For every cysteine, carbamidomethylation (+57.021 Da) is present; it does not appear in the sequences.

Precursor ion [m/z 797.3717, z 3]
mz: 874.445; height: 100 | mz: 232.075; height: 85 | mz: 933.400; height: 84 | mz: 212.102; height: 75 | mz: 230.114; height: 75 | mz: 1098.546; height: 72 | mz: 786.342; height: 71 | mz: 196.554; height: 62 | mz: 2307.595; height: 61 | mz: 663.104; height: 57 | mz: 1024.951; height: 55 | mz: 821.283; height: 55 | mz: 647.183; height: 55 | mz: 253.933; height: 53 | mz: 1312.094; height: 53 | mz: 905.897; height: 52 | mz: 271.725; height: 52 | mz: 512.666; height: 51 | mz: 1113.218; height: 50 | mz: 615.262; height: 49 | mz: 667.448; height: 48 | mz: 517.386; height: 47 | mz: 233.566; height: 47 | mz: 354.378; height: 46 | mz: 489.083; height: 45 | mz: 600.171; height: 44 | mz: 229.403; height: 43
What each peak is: 874.45 y8; 1098.55 y10 +SH; 230.11 b3 +ASA; 212.10 b3-18; 615.26 internal PATSEE
Proposed peptide: ASAITFDNDDLESHPATSEEIK
Est. probability: 60%
Observed mass: 2389.093 Da

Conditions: Organism(s): Sparus aurata. Recorded for this sample: material: liver; trial: net handling; time: 45 days. The digestion used trypsin. Note that the instrument was Q Exactive.